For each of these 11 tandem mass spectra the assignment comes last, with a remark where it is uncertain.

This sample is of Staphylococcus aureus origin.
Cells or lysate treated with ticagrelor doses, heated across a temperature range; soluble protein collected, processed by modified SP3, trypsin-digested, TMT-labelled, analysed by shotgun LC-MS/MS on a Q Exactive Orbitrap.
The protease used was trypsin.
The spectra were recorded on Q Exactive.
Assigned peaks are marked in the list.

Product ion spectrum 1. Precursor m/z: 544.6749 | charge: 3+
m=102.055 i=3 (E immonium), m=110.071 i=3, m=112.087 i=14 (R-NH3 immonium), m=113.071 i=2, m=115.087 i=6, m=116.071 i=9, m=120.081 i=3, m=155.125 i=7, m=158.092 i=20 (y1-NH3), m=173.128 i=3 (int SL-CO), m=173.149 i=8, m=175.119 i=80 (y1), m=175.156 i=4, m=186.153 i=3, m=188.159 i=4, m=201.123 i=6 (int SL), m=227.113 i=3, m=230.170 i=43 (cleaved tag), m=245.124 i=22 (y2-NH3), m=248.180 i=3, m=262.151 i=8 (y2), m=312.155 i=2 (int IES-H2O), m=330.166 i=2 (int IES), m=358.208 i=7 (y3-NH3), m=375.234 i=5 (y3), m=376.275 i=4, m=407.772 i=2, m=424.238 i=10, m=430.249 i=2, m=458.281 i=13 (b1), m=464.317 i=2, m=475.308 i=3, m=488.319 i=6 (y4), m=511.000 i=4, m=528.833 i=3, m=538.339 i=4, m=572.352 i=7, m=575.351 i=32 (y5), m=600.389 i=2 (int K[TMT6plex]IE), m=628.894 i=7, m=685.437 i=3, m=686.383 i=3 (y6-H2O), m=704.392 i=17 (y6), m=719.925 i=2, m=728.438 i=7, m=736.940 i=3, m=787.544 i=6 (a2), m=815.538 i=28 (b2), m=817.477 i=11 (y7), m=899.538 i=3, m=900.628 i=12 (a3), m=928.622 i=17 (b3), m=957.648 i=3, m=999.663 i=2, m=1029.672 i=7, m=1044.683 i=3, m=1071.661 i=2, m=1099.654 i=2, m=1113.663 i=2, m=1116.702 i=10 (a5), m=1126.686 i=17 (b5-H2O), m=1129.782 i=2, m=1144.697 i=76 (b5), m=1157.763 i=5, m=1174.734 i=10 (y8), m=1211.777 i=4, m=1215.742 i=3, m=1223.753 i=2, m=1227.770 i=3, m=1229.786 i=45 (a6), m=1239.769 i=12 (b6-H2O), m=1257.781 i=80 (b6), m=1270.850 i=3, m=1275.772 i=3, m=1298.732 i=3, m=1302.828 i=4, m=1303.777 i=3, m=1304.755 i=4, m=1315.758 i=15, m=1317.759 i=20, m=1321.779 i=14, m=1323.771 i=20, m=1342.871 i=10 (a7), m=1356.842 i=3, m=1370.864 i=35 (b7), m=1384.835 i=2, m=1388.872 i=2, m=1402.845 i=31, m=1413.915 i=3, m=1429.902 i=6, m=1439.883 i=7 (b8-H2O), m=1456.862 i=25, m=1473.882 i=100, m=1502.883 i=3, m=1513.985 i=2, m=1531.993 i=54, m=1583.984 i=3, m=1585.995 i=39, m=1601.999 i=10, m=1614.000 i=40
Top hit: [TMT6plex]-K[Succinyl]K[TMT6plex]IESLLSR, high, 90%

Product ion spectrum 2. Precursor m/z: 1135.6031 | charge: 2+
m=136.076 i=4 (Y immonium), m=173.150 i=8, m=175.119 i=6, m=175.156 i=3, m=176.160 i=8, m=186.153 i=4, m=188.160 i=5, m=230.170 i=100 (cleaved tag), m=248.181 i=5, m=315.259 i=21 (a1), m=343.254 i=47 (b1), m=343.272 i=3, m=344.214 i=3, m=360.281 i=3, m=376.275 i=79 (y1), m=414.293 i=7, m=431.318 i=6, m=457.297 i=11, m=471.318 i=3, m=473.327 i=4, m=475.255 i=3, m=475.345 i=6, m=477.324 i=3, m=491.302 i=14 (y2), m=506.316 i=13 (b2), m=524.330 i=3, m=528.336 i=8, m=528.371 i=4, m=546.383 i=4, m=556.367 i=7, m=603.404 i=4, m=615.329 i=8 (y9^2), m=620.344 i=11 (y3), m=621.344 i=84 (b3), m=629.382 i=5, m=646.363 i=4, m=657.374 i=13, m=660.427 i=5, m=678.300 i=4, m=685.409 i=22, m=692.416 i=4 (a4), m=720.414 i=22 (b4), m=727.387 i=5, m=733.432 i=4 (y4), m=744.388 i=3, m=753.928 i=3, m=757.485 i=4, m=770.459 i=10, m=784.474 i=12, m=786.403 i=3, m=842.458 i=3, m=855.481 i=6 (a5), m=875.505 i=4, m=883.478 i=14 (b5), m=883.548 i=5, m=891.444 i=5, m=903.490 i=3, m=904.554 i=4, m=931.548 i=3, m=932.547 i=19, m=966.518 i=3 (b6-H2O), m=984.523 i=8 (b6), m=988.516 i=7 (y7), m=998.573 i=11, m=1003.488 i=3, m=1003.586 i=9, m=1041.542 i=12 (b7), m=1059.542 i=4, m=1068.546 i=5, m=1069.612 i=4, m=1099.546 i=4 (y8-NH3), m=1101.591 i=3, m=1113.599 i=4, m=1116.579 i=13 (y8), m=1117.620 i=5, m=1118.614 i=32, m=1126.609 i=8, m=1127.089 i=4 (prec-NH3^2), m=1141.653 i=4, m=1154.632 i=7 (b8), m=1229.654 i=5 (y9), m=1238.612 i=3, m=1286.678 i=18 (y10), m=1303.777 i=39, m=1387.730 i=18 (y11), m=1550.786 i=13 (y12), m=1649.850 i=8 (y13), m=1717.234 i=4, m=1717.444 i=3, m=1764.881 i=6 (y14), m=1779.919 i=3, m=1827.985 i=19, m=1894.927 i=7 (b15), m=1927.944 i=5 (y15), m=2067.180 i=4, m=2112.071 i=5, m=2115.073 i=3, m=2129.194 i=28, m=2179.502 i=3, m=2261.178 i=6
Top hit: [TMT6plex]-LYDVYTGIQN[Ammonia-loss]GTLEDK[TMT6plex], moderate, 70%

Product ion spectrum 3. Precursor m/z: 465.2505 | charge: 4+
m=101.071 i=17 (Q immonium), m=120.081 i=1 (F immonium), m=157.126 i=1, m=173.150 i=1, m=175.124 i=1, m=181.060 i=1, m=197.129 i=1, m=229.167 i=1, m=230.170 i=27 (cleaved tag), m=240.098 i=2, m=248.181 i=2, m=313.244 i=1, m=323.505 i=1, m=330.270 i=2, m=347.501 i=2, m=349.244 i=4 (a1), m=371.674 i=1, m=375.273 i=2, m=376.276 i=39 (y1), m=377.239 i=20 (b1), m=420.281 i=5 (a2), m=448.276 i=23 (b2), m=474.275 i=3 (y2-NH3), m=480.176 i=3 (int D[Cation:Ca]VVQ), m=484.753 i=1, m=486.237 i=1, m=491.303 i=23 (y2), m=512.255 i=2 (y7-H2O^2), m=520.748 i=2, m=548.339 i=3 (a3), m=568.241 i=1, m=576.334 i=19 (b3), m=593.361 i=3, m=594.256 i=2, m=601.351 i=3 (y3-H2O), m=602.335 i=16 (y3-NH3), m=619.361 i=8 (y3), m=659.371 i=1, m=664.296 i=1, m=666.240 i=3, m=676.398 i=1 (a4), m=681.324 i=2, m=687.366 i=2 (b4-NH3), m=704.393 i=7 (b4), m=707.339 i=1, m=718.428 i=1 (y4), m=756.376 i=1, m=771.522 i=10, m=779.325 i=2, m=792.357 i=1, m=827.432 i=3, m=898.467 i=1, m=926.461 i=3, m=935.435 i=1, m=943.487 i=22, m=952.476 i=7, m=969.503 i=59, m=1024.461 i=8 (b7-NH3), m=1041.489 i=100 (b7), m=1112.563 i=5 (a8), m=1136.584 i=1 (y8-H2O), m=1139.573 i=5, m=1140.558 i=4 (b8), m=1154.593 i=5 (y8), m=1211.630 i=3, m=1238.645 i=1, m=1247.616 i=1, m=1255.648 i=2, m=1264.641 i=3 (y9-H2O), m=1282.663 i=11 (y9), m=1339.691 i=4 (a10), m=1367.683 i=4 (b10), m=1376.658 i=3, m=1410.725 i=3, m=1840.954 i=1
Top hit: [TMT6plex]-FAQQIADVVQDK[TMT6plex] with a calcium ion in place of two protons (+37.947 Da); the site is not settled, high, 90%

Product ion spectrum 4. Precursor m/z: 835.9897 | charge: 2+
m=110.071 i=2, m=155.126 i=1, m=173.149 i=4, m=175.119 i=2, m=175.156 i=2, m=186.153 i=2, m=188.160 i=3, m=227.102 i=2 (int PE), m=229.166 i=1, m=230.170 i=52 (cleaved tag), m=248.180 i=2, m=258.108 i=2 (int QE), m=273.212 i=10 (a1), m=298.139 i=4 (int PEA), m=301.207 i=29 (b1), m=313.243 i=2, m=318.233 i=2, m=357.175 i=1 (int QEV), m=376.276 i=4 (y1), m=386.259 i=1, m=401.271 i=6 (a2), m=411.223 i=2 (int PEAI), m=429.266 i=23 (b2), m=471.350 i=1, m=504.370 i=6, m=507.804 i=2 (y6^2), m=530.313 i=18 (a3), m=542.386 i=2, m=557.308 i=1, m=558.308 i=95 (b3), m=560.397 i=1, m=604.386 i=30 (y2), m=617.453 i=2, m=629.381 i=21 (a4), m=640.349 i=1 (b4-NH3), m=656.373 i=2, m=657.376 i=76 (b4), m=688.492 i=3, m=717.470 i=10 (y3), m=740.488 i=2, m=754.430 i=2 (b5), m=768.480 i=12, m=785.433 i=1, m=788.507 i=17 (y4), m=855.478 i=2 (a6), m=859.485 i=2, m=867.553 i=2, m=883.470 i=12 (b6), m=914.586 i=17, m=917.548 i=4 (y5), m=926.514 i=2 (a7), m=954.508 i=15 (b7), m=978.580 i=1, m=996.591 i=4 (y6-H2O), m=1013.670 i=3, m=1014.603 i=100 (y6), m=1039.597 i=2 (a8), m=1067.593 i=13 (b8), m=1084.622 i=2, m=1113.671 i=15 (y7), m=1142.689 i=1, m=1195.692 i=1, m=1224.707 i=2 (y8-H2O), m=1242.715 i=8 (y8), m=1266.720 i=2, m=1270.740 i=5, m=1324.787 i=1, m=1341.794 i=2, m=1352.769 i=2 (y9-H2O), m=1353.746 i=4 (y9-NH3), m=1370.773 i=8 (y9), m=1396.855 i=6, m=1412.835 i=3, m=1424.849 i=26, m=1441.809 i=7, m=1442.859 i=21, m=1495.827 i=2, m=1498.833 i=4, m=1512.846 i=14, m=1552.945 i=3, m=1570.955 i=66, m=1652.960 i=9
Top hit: [TMT6plex]-AQEVPEAIK[Succinyl]K[TMT6plex], high, 90%

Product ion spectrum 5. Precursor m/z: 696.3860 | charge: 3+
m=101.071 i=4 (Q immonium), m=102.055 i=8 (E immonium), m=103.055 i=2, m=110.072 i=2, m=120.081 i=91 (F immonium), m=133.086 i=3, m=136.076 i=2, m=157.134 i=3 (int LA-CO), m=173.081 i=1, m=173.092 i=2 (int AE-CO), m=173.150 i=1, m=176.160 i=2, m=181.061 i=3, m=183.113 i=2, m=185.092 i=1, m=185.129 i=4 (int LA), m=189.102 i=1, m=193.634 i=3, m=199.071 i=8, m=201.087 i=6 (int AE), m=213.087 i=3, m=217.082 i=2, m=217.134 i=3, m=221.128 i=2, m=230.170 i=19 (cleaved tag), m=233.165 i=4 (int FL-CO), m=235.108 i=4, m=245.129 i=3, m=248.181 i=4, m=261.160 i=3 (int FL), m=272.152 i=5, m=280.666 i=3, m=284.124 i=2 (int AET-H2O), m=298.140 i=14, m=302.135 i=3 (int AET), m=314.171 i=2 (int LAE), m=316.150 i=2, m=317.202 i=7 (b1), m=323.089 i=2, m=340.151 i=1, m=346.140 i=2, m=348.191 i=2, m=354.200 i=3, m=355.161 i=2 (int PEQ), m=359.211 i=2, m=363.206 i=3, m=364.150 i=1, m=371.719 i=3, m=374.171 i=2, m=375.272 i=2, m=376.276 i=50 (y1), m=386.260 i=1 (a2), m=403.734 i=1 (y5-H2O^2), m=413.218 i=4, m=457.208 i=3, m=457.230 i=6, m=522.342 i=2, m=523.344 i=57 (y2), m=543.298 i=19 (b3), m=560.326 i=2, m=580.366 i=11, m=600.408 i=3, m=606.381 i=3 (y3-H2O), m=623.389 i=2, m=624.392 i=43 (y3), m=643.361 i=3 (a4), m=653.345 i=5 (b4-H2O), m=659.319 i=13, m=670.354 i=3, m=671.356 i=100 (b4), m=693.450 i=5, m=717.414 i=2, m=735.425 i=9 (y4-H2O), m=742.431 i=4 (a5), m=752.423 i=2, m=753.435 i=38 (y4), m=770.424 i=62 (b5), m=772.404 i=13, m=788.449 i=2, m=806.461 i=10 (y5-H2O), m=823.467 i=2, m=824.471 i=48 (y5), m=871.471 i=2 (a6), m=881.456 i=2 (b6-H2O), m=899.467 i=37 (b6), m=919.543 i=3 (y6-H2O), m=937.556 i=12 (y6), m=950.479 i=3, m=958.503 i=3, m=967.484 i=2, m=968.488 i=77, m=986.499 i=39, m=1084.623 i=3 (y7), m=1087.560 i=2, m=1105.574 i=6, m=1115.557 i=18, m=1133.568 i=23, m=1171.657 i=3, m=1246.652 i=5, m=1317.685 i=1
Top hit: [TMT6plex]-SPEQVETFLAETFK[TMT6plex] isolated at M+3, very high, 99%

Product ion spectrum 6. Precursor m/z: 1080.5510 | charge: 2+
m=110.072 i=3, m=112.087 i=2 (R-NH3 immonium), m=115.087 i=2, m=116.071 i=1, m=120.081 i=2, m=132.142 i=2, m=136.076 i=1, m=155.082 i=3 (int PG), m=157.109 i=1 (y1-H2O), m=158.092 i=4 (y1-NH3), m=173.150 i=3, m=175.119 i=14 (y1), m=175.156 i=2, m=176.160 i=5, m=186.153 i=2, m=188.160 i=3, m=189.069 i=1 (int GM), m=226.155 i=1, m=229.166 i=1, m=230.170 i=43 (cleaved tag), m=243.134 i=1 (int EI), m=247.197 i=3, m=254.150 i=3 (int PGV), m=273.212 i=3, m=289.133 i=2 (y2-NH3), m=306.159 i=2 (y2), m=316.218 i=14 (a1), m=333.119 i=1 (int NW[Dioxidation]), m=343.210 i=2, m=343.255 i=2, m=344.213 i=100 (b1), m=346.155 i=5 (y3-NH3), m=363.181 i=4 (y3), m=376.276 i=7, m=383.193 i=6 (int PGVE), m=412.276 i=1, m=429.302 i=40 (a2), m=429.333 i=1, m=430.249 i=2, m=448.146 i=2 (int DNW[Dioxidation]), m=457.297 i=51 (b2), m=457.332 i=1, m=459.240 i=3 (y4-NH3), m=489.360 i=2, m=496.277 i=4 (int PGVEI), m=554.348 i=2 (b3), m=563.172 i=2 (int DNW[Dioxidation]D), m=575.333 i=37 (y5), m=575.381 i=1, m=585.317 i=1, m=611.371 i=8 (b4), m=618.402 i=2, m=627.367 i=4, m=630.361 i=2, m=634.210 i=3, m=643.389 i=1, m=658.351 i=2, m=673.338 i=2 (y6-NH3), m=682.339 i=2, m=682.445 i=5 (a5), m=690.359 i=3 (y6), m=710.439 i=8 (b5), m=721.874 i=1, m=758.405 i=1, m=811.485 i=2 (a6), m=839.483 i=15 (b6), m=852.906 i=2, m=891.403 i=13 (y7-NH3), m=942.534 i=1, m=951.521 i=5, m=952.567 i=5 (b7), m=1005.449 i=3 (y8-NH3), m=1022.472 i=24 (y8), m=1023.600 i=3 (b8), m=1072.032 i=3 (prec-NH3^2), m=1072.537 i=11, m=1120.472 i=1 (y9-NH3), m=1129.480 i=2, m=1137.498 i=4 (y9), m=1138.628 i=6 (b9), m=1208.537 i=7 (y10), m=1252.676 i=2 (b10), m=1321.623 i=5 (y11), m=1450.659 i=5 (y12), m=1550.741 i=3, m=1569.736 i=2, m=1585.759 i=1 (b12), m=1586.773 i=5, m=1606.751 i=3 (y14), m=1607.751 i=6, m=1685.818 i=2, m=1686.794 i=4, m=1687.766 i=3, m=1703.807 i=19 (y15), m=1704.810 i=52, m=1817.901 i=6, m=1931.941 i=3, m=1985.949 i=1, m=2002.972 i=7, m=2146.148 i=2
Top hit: [TMT6plex]-NLPGVEIADNW[Dioxidation]DVLGMR, high, 90%

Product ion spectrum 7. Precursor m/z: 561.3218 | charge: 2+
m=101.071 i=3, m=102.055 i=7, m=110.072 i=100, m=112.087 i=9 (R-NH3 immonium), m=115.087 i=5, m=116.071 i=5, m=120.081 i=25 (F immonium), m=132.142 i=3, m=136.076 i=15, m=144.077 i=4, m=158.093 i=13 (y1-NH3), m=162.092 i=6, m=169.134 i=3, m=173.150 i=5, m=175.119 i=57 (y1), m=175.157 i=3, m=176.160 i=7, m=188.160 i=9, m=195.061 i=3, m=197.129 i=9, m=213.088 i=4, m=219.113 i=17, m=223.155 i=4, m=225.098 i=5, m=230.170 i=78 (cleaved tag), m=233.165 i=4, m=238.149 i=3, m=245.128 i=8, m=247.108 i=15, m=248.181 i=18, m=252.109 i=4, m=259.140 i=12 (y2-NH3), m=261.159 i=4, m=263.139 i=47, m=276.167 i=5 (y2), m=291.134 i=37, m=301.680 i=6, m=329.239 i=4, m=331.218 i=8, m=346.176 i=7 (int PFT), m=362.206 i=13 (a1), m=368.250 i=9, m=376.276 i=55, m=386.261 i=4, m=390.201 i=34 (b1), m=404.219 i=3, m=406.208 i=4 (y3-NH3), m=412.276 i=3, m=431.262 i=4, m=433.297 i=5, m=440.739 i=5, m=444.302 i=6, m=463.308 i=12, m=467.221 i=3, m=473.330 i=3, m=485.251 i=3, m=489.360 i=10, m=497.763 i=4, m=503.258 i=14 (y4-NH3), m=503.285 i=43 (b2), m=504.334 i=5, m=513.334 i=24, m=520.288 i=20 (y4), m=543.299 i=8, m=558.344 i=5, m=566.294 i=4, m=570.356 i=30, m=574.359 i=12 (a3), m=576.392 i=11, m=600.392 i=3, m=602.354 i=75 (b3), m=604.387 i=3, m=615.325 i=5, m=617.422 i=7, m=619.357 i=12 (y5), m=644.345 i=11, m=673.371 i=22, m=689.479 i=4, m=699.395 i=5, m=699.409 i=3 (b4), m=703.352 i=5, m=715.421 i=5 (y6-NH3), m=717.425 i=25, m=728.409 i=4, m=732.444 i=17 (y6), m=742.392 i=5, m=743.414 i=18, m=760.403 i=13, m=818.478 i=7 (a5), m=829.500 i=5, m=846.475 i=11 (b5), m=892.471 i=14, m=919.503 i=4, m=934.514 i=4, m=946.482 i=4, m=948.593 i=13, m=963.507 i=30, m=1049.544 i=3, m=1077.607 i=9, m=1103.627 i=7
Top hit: [TMT6plex]-C[Carbamidomethyl]IVPFTR, very high, 99%

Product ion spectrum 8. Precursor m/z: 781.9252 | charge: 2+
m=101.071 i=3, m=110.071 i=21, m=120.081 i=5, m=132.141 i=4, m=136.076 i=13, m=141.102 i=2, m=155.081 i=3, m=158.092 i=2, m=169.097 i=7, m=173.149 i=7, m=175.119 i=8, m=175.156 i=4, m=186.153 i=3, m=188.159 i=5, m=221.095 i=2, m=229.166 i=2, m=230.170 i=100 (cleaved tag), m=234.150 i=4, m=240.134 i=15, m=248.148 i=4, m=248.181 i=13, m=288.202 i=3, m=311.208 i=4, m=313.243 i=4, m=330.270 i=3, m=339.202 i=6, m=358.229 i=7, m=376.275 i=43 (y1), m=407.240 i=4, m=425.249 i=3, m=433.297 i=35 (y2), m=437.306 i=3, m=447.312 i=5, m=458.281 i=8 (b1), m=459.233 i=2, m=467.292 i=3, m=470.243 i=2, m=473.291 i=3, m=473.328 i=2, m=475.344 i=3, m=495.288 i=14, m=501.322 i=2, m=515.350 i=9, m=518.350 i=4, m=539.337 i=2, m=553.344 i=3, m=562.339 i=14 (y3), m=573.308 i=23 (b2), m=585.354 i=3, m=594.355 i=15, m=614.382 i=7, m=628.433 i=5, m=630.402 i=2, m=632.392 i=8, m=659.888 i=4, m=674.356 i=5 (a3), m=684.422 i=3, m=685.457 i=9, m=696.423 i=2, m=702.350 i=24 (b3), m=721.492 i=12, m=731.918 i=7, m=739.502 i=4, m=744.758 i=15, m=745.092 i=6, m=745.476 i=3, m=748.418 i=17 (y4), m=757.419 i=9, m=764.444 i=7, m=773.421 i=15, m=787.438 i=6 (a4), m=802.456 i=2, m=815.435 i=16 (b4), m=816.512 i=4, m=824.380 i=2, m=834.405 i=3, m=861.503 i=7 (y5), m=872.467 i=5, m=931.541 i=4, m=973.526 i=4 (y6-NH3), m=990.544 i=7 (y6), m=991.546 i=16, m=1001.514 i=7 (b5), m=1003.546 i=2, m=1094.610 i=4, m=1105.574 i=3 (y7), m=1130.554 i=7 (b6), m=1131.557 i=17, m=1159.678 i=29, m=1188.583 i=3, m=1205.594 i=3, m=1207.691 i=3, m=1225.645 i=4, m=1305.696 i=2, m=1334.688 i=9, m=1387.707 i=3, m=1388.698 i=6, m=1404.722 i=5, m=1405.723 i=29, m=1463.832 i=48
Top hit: [TMT6plex]-K[Succinyl]DEIWEGK[TMT6plex], high, 90%

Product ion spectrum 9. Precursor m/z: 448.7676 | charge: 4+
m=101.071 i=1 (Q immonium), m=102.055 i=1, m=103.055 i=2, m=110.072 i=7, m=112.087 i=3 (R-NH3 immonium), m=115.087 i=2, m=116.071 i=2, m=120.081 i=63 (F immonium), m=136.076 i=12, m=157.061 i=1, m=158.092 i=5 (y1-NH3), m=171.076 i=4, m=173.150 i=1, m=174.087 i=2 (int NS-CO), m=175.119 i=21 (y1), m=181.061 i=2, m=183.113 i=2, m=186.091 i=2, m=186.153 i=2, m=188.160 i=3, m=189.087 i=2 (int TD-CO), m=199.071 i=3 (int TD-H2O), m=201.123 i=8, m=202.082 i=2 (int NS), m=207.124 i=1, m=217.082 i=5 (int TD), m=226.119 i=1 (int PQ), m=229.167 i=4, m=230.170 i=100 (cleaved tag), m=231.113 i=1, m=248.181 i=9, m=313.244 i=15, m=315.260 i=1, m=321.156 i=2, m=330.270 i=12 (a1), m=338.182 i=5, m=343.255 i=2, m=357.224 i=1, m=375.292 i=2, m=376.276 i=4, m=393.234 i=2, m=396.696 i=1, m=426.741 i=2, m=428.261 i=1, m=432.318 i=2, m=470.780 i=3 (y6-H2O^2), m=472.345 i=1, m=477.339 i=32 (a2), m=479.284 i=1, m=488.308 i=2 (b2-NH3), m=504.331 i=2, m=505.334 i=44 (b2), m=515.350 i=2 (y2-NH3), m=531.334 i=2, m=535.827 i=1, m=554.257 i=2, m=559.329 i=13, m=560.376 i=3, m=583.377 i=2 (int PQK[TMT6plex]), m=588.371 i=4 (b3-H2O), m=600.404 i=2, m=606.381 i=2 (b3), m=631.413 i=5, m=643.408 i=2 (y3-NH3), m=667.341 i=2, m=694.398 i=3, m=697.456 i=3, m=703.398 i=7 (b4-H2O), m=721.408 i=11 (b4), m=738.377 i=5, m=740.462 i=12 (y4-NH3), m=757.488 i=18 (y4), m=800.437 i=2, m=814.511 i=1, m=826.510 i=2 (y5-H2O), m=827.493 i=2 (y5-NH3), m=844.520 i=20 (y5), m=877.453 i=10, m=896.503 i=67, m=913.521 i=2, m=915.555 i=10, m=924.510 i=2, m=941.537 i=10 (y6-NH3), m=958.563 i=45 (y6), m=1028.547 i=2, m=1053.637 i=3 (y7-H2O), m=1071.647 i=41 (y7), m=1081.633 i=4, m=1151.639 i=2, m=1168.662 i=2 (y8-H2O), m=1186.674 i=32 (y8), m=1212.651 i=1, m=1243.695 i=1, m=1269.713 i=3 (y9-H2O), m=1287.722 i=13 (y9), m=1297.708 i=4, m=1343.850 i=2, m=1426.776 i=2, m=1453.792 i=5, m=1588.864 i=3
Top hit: [TMT6plex]-KFTDLNSPQK[TMT6plex]R, high, 85%; or K[TMT6plex]FTDLNSPQK[TMT6plex]R, very low, 10%

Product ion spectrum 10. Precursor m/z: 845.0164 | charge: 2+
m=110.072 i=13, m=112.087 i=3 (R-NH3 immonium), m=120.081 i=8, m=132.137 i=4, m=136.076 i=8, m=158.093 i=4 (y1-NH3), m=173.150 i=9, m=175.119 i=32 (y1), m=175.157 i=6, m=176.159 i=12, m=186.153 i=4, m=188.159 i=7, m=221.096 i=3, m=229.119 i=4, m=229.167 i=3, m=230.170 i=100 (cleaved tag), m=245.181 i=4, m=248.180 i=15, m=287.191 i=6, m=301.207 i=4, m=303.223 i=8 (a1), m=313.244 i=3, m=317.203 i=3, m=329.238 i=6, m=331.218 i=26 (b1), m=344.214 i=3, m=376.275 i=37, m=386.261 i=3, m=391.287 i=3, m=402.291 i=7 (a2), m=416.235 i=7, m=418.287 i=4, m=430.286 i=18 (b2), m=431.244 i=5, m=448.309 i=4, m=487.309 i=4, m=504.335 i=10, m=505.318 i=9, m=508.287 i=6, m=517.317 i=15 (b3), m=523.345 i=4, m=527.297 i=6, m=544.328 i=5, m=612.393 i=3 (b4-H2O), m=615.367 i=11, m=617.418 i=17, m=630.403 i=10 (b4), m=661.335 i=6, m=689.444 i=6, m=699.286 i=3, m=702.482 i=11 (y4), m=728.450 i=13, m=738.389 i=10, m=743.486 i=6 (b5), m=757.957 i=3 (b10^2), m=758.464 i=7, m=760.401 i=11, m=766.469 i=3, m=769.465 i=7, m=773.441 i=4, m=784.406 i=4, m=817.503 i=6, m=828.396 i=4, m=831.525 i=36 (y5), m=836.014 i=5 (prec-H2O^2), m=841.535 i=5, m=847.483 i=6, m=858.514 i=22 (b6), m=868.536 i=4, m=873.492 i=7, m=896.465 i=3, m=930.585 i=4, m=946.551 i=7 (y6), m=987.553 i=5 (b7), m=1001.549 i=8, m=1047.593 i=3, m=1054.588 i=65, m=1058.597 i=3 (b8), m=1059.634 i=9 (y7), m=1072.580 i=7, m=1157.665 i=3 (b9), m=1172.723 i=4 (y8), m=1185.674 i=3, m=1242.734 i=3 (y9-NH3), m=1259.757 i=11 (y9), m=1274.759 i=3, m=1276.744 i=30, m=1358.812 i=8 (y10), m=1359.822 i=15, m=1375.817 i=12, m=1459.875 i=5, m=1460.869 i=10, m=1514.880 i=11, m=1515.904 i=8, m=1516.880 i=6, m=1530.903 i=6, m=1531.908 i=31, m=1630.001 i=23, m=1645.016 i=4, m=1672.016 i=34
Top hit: [TMT6plex]-TVSIIDEAVK[TMT6plex]R, very high, 99%

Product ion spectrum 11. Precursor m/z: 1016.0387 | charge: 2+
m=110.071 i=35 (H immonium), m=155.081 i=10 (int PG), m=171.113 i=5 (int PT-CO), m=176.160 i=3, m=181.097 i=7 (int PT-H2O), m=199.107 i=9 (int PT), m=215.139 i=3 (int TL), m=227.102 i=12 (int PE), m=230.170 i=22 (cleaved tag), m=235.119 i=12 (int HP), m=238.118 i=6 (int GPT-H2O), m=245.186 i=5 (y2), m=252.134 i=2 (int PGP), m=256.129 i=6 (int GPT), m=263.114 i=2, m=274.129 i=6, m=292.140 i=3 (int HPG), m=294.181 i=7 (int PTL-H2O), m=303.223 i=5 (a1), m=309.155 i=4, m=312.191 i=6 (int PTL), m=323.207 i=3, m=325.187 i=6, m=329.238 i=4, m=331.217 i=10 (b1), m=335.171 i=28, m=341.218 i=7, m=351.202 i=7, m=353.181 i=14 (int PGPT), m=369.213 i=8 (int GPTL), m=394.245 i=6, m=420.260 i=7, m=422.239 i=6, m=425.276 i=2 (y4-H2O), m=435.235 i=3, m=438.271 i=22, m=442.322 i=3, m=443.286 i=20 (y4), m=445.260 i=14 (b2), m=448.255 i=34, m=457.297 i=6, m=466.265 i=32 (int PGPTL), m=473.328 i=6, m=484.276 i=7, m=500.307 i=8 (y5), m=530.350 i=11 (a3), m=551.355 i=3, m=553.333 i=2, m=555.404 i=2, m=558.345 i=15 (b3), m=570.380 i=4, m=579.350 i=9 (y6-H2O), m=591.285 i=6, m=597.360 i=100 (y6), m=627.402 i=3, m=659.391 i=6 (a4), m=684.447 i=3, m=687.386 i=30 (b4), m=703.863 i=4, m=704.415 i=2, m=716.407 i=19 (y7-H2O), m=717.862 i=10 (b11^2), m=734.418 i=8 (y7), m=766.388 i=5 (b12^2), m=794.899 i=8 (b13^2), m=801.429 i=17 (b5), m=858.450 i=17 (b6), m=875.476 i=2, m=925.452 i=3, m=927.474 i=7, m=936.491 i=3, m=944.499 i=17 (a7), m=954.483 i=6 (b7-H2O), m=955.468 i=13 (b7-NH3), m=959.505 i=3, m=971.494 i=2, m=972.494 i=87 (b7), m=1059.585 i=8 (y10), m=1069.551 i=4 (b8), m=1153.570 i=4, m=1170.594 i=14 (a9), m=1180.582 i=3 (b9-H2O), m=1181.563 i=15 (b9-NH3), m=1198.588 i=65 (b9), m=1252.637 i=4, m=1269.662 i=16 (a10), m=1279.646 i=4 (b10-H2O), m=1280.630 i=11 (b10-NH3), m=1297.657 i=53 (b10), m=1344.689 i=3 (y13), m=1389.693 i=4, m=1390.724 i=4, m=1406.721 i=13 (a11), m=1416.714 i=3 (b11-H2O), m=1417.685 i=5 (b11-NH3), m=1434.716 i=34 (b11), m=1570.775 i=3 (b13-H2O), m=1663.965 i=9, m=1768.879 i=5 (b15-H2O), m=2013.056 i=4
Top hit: [TMT6plex]-TNLENGNPEVHPGPTLL, very high, 99%